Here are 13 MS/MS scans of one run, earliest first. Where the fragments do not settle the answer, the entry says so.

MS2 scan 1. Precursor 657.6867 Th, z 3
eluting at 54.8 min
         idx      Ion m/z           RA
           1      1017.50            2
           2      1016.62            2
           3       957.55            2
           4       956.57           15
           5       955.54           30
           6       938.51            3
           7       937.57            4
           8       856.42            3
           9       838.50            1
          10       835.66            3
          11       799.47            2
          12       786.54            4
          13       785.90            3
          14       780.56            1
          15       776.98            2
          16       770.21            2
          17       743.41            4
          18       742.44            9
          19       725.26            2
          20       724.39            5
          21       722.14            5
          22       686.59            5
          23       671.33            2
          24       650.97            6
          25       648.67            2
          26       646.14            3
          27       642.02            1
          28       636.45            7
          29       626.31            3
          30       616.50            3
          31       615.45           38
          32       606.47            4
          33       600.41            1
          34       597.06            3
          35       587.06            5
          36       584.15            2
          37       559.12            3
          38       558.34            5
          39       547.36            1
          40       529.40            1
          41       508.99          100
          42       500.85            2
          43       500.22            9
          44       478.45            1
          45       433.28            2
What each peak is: {"433.28": "y2 +GK[+229.1629]", "1016.62": "y9", "508.99": "y9^2", "558.34": "y10^2 +V", "587.06": "y11^2 +G", "615.45": "y12^2 +G", "650.97": "y13^2 +A", "686.59": "y14^2 +A", "722.14": "y15^2 +A", "785.90": "y16^2 +Q", "835.66": "y17^2 +V", "671.33": "b7", "742.44": "b8 +A", "856.42": "b10 +GG", "955.54": "b11 +V", "724.39": "b8-H2O", "937.57": "b11-H2O", "725.26": "b8-H2O 13C", "743.41": "b8 13C", "938.51": "b11-H2O 13C", "956.57": "b11 13C"}
Top candidate: TSIVQAAAGGVPGGGSNNGK[+229.1629] (firm)
Intensity explained: 80%
Taxon: Homo sapiens
Stretches of unproven order: T1-I3, P12-N18, G19-K20

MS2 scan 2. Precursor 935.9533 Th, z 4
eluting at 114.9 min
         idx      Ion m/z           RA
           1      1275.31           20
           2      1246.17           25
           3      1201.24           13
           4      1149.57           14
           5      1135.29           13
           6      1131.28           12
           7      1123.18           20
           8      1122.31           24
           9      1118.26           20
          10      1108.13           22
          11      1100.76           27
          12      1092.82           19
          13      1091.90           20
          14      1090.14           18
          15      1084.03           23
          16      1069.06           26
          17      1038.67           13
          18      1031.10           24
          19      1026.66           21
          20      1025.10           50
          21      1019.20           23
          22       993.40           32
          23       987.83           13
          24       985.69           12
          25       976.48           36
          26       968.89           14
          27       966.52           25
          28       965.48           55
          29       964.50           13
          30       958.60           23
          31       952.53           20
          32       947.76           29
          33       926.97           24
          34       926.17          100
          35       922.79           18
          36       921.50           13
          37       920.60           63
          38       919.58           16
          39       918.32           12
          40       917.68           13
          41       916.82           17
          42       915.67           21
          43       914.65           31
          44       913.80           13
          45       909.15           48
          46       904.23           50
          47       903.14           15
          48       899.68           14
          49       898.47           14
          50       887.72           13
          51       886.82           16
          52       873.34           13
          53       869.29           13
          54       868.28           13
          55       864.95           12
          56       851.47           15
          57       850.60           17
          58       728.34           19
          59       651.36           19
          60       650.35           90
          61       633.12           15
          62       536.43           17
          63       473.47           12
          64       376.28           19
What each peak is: {"376.28": "y1 +K[+229.1629]", "536.43": "y2 +C[+57.0215]", "650.35": "y3 +N", "850.60": "y5 +SI", "965.48": "y6 +D", "903.14": "y13^2", "1100.76": "b6", "1019.20": "b14^2", "1246.17": "b17^2 +FC[+57.0215]M[+15.9949]", "651.36": "y3 13C", "966.52": "y6 13C"}
Top candidate: [+229.1629]-TDTK[+229.1629]PVQMMNMEATFC[+57.0215]M[+15.9949]GNIDSINC[+57.0215]K[+229.1629] with an M+1 precursor (speculative) / [+229.1629]-TDTK[+229.1629]PVQMM[+15.9949]NMEATFC[+57.0215]MGNIDSINC[+57.0215]K[+229.1629] with an M+1 precursor (speculative) / [+229.1629]-TDTK[+229.1629]PVQM[+15.9949]MNMEATFC[+57.0215]MGNIDSINC[+57.0215]K[+229.1629] with an M+1 precursor (speculative) / [+229.1629]-TDTK[+229.1629]PVQMMNM[+15.9949]EATFC[+57.0215]MGNIDSINC[+57.0215]K[+229.1629] with an M+1 precursor (speculative)
Taxon: Homo sapiens

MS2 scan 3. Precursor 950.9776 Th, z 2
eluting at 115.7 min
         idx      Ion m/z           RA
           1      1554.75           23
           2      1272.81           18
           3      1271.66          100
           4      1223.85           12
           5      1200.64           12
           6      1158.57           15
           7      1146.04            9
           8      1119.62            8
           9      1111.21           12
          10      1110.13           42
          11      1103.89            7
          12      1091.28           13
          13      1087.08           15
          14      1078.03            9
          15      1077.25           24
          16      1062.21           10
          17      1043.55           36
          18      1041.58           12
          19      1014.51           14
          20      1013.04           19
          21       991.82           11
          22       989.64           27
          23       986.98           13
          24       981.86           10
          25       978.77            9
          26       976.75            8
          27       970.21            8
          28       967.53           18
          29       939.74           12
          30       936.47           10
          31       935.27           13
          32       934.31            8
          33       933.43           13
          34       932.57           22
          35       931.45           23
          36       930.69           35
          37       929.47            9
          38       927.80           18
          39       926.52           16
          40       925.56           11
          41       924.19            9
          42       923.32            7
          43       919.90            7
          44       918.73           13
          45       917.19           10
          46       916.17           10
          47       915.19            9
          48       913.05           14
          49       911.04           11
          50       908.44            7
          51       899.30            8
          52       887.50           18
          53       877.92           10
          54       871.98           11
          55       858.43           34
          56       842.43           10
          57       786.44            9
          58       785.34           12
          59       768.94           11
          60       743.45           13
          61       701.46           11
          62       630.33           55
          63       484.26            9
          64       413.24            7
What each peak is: {"630.33": "y6", "743.45": "y7 +L", "858.43": "y8 +D", "1014.51": "y10 +GV", "1200.64": "y11 +W", "701.46": "b5", "887.50": "b6 +W", "1043.55": "b8 +GV", "1158.57": "b9 +D", "1271.66": "b10 +L", "926.52": "b7-H2O", "1554.75": "b13 or y15-H2O", "1272.81": "b10 13C"}
Top candidate: [+229.1629]-VDGAEWGVDLPSVEAQ (good)
Intensity explained: 36%
Taxon: Homo sapiens
Stretches of unproven order: V1-E5, G7-V8, P11-Q16

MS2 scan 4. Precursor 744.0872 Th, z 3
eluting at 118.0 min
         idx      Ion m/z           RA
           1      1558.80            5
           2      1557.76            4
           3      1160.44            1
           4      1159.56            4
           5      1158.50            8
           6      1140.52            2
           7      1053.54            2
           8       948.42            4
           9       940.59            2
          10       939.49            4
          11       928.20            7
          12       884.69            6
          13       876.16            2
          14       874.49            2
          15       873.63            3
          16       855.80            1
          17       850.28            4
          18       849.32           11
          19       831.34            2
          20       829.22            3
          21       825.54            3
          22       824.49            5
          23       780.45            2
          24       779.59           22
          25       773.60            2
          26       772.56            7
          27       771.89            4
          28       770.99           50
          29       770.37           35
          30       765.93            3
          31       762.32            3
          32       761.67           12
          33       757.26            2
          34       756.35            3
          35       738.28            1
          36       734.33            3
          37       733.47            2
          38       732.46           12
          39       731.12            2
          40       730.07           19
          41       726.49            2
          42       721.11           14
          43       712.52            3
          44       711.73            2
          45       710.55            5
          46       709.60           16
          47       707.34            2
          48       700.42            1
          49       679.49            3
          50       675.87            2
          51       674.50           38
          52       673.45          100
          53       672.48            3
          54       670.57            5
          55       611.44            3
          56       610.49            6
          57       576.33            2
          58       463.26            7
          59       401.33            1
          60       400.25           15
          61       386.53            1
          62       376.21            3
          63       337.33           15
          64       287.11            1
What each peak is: {"376.21": "y1 +K[+229.1629]", "463.26": "y2 +S", "673.45": "y4 +PI", "337.33": "y4^2", "772.56": "y5 +V", "873.63": "y6 +T", "761.67": "y12^2", "400.25": "b2 +[+229.1629]-GL", "610.49": "b4 +PL", "709.60": "b5 +V", "824.49": "b6 +D", "939.49": "b7 +D", "1053.54": "b9 +GG", "679.49": "b11^2 +W[+3.9949]N", "730.07": "b12^2 +T", "1557.76": "b13 +V", "779.59": "b13^2", "884.69": "b15^2 +PI", "928.20": "b16^2 +S", "721.11": "b12-H2O^2", "770.37": "b13-H2O^2", "401.33": "b2 13C", "611.44": "b4 13C", "674.50": "y4 13C", "710.55": "b5 13C", "773.60": "y5 13C", "825.54": "b6 13C", "940.59": "b7 13C"}
Top candidate: [+229.1629]-GLPLVDDGGW[+3.9949]NTVPISK[+229.1629] (good)
Intensity explained: 69%
Taxon: Homo sapiens
Stretches of unproven order: G1-L2, P3-L4, W10-N11, P14-I15

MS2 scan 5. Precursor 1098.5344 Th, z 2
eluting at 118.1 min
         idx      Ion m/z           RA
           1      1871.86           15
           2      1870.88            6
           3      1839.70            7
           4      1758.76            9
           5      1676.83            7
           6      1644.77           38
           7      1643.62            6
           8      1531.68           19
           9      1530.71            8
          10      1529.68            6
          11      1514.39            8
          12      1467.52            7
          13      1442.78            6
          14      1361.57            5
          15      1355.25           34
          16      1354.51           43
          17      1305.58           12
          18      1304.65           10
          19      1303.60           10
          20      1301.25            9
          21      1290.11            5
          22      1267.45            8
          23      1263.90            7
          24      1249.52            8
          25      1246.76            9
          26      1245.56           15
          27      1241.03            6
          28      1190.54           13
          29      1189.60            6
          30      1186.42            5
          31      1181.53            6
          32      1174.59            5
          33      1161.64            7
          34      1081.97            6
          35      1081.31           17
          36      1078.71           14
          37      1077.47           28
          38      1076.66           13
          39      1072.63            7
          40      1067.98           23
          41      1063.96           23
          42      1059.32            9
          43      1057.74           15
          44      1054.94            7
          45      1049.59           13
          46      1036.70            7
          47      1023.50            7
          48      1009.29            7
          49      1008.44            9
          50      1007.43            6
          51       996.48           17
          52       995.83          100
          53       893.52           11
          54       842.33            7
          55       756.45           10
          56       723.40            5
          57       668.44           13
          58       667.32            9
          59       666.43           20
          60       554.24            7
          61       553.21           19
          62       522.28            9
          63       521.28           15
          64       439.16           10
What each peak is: {"439.16": "y3 +LC[+47.9847]R", "553.21": "y4 +N", "666.43": "y5 +I", "893.52": "y7 +NI", "1007.43": "y8 +N", "1267.45": "y10 +M[+15.9949]L", "1354.51": "y11 +S", "521.28": "b2 +[+229.1629]-QY", "668.44": "b3 +F", "842.33": "b5 +SS", "1076.66": "b7 +SM[+15.9949]", "1189.60": "b8 +L", "1303.60": "b9 +N", "1530.71": "b11 +NI", "1643.62": "b12 +I", "1870.88": "b14 +NL", "1059.32": "b7-NH3", "1161.64": "a8", "554.24": "y4 13C", "667.32": "y5 13C", "1304.65": "b9 13C"}
Top candidate: [+229.1629]-QYFSSSM[+15.9949]LNNIINLC[+47.9847]R (good)
Intensity explained: 29%
Taxon: Homo sapiens
Stretches of unproven order: Q1-Y2, N10-I11, C15-R16

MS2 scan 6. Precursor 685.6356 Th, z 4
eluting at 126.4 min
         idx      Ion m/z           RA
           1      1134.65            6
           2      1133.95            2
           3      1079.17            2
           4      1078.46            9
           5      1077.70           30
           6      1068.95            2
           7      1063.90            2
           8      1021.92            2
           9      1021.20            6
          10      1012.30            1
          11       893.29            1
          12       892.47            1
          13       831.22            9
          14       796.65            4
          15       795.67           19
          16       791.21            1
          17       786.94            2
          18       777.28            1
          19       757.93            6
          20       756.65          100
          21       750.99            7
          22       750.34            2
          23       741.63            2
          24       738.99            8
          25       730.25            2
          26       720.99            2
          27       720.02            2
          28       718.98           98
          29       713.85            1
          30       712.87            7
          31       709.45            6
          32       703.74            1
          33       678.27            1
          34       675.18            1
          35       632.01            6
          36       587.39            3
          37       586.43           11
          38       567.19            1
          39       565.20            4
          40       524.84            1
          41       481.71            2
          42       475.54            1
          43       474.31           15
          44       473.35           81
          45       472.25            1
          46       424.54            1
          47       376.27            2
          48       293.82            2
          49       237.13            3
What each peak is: {"473.35": "y2 +PK[+229.1629]", "237.13": "y2^2", "586.43": "y3 +L", "293.82": "y3^2", "632.01": "b7^2", "738.99": "b9^2 +LT", "831.22": "b11^2 +LA", "1021.20": "b14^2 +DC[+47.9847]N", "474.31": "y2 13C"}
Top candidate: [+229.1629]-K[+229.1629]FLDGNELTLADC[+47.9847]NLLPK[+229.1629] (good)
Intensity explained: 29%
Taxon: Homo sapiens
Stretches of unproven order: K1-E7, L8-T9, L10-A11, D12-N14, P17-K18

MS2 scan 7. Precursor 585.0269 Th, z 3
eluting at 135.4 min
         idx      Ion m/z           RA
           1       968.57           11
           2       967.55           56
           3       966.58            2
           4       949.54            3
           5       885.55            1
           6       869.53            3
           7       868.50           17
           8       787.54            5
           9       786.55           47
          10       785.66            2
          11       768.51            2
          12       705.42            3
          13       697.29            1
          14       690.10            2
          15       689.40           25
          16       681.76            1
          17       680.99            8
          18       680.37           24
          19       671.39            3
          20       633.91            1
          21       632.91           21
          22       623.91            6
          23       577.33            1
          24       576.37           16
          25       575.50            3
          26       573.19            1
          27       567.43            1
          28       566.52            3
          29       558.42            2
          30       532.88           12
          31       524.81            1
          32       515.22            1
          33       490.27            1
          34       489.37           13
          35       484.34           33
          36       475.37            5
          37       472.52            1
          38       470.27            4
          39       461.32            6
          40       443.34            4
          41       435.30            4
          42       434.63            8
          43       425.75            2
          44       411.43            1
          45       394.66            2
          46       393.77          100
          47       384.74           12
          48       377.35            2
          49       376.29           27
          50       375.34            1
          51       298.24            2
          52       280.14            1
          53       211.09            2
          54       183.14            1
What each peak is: {"376.29": "y1 +K[+229.1629]", "489.37": "y2 +L", "576.37": "y3 +S", "786.55": "y5 +PL", "393.77": "y5^2", "443.34": "y6^2 +V", "705.42": "b4", "868.50": "b5 +Y", "967.55": "b6 +V", "484.34": "b6^2", "532.88": "b7^2 +P", "632.91": "b9^2 +LS", "671.39": "y4-H2O", "384.74": "y5-H2O^2", "949.54": "b6-H2O", "475.37": "b6-H2O^2", "623.91": "b9-H2O^2", "680.37": "b10-H2O^2", "434.63": "b5^2 or y6-H2O^2", "689.40": "y4 or b10^2", "377.35": "y1 13C", "490.27": "y2 13C", "577.33": "y3 13C", "787.54": "y5 13C", "869.53": "b5 13C", "968.57": "b6 13C"}
Top candidate: [+229.1629]-ATLW[+3.9949]YVPLSLK[+229.1629] (good)
Intensity explained: 88%
Taxon: Homo sapiens
Stretches of unproven order: A1-W4

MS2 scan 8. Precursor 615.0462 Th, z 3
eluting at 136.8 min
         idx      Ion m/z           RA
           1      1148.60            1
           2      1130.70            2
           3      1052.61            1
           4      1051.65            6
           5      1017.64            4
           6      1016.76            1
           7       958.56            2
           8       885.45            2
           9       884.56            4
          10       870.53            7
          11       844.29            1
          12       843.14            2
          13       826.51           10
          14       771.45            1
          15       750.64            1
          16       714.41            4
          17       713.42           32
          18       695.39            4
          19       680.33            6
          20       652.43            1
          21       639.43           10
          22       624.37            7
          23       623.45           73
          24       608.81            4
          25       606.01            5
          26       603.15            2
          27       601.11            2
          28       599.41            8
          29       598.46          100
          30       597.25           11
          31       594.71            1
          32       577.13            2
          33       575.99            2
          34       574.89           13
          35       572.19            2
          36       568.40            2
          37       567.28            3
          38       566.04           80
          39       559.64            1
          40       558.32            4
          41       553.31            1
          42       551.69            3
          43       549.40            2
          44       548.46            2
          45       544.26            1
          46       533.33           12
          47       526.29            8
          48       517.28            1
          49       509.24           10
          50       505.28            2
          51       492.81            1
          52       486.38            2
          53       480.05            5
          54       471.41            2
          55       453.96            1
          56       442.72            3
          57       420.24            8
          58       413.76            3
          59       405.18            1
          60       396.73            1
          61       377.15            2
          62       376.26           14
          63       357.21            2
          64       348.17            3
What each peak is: {"376.26": "y1 +K[+229.1629]", "713.42": "y3 +FW[+3.9949]", "826.51": "y4 +I", "413.76": "y4^2", "1051.65": "y6 +PQ", "526.29": "y6^2", "574.89": "y7^2 +P", "623.45": "y8^2 +P", "598.46": "b4", "1017.64": "b8", "509.24": "b8^2", "566.04": "b9^2 +I", "639.43": "b10^2 +F", "471.41": "a3", "377.15": "y1 13C", "599.41": "b4 13C", "714.41": "y3 13C", "1052.61": "y6 13C"}
Top candidate: [+229.1629]-VLGVPPPQIFW[+3.9949]K[+229.1629] (good)
Intensity explained: 73%
Taxon: Homo sapiens
Stretches of unproven order: V1-V4, P7-Q8

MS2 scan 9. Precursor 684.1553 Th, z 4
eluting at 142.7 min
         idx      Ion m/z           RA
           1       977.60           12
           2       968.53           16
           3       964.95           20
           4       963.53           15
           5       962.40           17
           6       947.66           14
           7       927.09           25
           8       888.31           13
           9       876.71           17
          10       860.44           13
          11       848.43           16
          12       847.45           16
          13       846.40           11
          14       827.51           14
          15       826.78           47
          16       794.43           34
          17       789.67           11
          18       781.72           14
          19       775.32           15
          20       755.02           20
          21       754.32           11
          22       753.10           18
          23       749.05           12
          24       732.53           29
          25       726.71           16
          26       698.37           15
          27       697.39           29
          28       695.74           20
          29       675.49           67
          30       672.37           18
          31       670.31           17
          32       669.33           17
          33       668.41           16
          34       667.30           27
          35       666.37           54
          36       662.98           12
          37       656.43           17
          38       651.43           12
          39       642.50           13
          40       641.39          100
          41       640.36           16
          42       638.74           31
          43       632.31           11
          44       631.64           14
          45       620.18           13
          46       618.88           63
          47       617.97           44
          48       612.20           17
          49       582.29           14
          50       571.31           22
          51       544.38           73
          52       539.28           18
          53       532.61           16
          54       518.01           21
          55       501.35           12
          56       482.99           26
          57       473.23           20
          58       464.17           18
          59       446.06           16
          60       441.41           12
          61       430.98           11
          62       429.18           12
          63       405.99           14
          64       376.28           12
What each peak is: {"376.28": "y1 +K[+229.1629]", "539.28": "y2 +Y", "826.78": "y9^2", "617.97": "y11^3 +TV", "501.35": "b3 +[+229.1629]-ASL", "697.39": "b5 +PV", "672.37": "b11^2", "473.23": "a3", "698.37": "b5 13C"}
Top candidate: [+229.1629]-ASLPVIATVFDK[+229.1629]LNHEYK[+229.1629] with an M+1 precursor (good)
Intensity explained: 15%
Taxon: Homo sapiens
Stretches of unproven order: A1-L3, P4-V5, I6-A7, T8-V9, F10-D11, K12-E16

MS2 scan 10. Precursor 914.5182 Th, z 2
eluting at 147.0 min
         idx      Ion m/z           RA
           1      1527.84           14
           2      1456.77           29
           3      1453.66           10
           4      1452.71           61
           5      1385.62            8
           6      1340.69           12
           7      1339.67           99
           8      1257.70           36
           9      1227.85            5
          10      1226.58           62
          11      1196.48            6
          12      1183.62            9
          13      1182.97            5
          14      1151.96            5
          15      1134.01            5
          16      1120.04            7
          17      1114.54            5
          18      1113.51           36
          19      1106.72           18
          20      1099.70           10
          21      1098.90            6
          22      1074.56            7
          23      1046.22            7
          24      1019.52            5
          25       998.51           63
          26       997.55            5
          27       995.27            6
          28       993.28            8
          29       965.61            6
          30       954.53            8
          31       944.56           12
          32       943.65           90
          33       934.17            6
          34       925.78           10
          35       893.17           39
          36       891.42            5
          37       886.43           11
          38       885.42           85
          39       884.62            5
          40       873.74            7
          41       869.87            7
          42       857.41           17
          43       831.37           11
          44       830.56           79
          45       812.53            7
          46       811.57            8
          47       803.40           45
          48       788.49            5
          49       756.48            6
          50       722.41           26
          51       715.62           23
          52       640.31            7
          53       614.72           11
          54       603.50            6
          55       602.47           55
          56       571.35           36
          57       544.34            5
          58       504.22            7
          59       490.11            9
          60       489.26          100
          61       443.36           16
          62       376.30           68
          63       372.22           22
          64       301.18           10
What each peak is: {"376.30": "y1 +K[+229.1629]", "489.26": "y2 +I", "602.47": "y3 +I", "715.62": "y4 +L", "830.56": "y5 +D", "943.65": "y6 +I", "1106.72": "y7 +Y", "1257.70": "y8 +C[+47.9847]", "1385.62": "y9 +Q", "1456.77": "y10 +A", "1527.84": "y11 +A", "301.18": "b1 +[+229.1629]-A", "372.22": "b2 +A", "443.36": "b3 +A", "571.35": "b4 +Q", "722.41": "b5 +C[+47.9847]", "885.42": "b6 +Y", "998.51": "b7 +I", "1113.51": "b8 +D", "1226.58": "b9 +L", "1339.67": "b10 +I", "1452.71": "b11 +I", "857.41": "a6", "490.11": "y2 13C", "603.50": "y3 13C", "831.37": "y5 13C", "886.43": "b6 13C", "944.56": "y6 13C", "1114.54": "b8 13C", "1340.69": "b10 13C", "1453.66": "b11 13C"}
Top candidate: [+229.1629]-AAAQC[+47.9847]YIDLIIK[+229.1629] (good)
Intensity explained: 80%
Taxon: Homo sapiens
Stretches of unproven order: none

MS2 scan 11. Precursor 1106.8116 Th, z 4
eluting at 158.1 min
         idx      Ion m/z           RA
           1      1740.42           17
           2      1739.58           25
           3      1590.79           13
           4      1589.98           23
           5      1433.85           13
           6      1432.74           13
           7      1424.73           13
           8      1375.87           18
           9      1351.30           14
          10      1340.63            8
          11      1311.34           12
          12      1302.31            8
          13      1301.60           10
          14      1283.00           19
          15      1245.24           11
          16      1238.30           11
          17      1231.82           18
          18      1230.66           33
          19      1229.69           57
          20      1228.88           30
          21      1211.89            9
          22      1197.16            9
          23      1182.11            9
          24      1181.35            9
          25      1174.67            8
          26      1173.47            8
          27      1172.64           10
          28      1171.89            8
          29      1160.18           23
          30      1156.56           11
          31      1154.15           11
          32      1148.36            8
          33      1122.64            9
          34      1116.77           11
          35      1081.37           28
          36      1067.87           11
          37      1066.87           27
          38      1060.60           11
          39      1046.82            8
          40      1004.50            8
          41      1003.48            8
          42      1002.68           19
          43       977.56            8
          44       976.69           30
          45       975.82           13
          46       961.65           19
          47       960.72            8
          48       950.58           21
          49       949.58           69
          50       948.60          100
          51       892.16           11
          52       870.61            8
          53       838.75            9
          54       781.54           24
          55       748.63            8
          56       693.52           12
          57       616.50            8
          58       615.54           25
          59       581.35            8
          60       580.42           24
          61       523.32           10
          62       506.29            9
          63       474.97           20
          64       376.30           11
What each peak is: {"376.30": "y1 +K[+229.1629]", "523.32": "y2 +F", "580.42": "y3 +G", "693.52": "y4 +L", "948.60": "y7 +PSA", "474.97": "y7^2", "1229.69": "y10 +PAI", "615.54": "y10^2", "838.75": "y14^2", "1211.89": "y21^2", "506.29": "b2 +[+229.1629]-YL", "1181.35": "b18^2", "1311.34": "b20^2 +LF", "1432.74": "b22^2 +QD", "1171.89": "b18-H2O^2", "1228.88": "b19-H2O^2", "1302.31": "b20-H2O^2", "748.63": "b10^2 or b4", "1066.87": "b15^2 or y27^3", "581.35": "y3 13C", "949.58": "y7 13C", "1230.66": "y10 13C"}
Top candidate: [+229.1629]-YLNQDYEALRNEC[+47.9847]LEAGTLFQDPSFPAIPSALGFK[+229.1629] (speculative)

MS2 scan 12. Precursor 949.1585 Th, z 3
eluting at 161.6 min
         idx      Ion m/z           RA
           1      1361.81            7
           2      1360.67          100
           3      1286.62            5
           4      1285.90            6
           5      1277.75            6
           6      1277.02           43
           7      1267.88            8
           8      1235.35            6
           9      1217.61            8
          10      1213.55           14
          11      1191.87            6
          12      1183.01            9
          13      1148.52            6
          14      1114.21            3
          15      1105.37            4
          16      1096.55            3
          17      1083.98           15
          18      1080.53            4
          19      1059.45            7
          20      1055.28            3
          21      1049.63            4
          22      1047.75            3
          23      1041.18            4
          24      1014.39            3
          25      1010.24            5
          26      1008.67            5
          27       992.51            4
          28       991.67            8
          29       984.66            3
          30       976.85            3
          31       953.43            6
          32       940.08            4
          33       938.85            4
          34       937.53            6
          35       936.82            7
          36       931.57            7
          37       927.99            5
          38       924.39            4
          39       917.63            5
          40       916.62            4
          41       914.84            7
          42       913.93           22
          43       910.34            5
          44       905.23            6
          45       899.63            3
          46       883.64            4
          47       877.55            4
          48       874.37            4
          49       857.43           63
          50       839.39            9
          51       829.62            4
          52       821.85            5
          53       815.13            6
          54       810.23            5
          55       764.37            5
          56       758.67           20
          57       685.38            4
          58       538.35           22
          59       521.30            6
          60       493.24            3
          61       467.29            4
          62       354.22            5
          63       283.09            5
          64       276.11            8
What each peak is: {"276.11": "y2 +PC[+57.0215]", "1217.61": "y10", "877.55": "b7", "991.67": "b8 +N", "758.67": "b13^2", "815.13": "b14^2 +I", "1010.24": "b17^2 +YLN", "1083.98": "b18^2 +F", "1191.87": "b20^2 +ES", "1235.35": "b21^2 +S", "1285.90": "b22^2 +T", "924.39": "y8-NH3", "1183.01": "b20-H2O^2", "1277.02": "b22-H2O^2", "992.51": "b8 13C"}
Top candidate: [+229.1629]-VAGPPILNPIANEIYLNFESSTPC[+57.0215] (tentative)

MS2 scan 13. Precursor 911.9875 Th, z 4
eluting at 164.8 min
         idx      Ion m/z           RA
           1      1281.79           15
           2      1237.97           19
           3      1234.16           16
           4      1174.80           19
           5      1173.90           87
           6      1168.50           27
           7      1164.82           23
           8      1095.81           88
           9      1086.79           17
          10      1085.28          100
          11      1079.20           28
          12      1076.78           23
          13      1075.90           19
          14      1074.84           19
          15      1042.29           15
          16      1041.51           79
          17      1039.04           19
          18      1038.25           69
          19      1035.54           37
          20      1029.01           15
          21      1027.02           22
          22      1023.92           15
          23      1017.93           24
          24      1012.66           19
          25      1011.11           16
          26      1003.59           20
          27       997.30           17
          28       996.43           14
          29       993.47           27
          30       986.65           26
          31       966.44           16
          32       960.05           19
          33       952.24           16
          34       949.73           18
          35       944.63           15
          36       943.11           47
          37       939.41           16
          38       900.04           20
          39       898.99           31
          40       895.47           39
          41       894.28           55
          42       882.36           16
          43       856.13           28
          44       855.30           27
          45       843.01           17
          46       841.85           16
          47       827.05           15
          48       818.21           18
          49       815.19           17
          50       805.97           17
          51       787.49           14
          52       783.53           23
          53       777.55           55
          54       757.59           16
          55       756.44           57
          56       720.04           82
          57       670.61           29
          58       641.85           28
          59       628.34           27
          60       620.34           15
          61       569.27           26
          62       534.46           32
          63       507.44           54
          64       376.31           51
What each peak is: {"376.31": "y1 +K[+229.1629]", "507.44": "y2 +M", "620.34": "y3 +L", "783.53": "y4 +Y", "628.34": "b4", "756.44": "b5 +Q", "966.44": "b7 +PL", "805.97": "b14^2", "1027.02": "b18^2", "1168.50": "b21^2 +VAL", "757.59": "b5 13C"}
Top candidate: [+229.1629]-DALVQPLTSQGVDGVQDVVALM[+15.9949]DTYYLMK[+229.1629] with an M+1 precursor (fair)

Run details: This one is from Homo sapiens. Sample details: fraction: 17. Digestion was done with trypsin. Spectra from Orbitrap Fusion Lumos, fragmentation method CID. Fragment masses are of low resolution, good to about 0.5 m/z.